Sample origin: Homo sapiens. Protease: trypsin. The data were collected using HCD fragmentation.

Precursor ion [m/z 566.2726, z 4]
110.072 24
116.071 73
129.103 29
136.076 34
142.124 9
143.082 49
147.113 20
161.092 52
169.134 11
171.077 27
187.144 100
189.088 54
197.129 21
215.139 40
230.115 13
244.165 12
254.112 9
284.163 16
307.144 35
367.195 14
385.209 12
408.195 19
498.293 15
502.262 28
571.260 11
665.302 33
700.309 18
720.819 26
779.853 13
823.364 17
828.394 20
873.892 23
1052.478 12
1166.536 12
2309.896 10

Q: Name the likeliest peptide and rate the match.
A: STLTLTSTQYNSHKEYTC(+57.02)K
Conf.: confident
Close rivals: -

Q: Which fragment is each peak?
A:
* 187.14 = TL-CO internal
* 189.09 = b(2)
* 161.09 = a(2)
* 215.14 = TL internal
* 307.14 = y(2)
* 136.08 = Imm-Y
* 665.30 = y(10)²⁺
* 129.10 = y(1)-H2O
* 171.08 = b(2)-H2O
* 720.82 = y(11)-NH3²⁺
* 110.07 = Imm-H
* 873.89 = y(14)²⁺
* 197.13 = TL-H2O internal
* 147.11 = y(1)
* 828.39 = y(6)
* 408.20 = y(3)
* 700.31 = y(5)
* 823.36 = y(13)²⁺
* 284.16 = b(3)-H2O
* 498.29 = b(5)-H2O
* 779.85 = y(12)²⁺
* 230.12 = TQ internal
* 1052.48 = y(8)
* 385.21 = b(4)-H2O
* 1166.54 = y(9)
* 571.26 = y(4)

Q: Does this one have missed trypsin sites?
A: Total missed: 1 (after K14).

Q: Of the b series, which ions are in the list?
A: b2.

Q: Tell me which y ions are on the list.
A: y1, y2, y3, y4, y5, y6, y8, y9, y10, y12, y13 and y14.